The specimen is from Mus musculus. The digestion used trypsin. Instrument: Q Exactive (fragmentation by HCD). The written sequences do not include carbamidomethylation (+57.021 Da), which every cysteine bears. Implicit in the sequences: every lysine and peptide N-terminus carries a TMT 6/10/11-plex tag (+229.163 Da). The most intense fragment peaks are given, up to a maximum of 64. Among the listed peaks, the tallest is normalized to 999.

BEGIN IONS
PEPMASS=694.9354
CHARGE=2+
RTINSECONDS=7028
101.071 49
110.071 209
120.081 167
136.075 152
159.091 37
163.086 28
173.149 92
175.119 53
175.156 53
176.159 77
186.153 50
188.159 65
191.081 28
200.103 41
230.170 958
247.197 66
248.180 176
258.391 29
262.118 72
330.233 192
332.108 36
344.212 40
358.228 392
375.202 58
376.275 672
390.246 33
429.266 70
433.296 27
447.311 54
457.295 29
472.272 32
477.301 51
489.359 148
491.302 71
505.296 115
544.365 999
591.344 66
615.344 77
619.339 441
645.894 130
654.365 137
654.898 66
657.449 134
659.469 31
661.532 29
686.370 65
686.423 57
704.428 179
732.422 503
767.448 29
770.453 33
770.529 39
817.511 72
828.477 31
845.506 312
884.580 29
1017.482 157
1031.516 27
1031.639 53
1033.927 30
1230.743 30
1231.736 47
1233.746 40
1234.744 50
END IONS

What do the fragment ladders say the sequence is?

The precursor appears at m/z 694.9354 with charge 2+; its neutral mass is 1387.856 Da.

y series, reading in from the C-terminus, initial value water plus a proton (19.018):
y1 376.275: +357.257 = K(+229.16)
y2 447.311: +71.036 = A
y3 544.365: +97.054 = P
y4 657.449: +113.084 = L/I
y5 770.529: +113.080 = L/I
y6 884.580: +114.051 = N
y7 1031.639: +147.059 = F
The last y ion falls 357.22 short of MH+, which corresponds to Q with the terminal +229.16

From the N-terminus, the b series, with one proton (1.007) as its origin:
b1 358.228: +357.221 = Q with the terminal +229.16
b2 505.296: +147.068 = F
b3 619.339: +114.043 = N
b4 732.422: +113.083 = L/I
b5 845.506: +113.084 = L/I
Interval from the last b ion to the full peptide (MH+ less H2O): 525.35 = an open gap

The matched peptide is QFNLIPAK, calculated mass 1387.859 Da. The mass differences alone cannot distinguish L from I.

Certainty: 0.99
What each peak is: 544.365 y3, 230.170 cleaved tag, 376.275 y1, 732.422 b4, 619.339 b3, 358.228 b1, 845.506 b5, 330.233 a1, 704.428 a4, 120.081 imm. F, 657.449 y4, 505.296 b2, 817.511 a5, 262.118 FN internal, 591.344 a3, 375.202 FNL internal, 686.423 precursor-NH3^2, 447.311 y2, 1031.639 y7, 477.301 a2, 101.071 imm. Q, 770.529 y5, 828.477 b5-NH3, 884.580 y6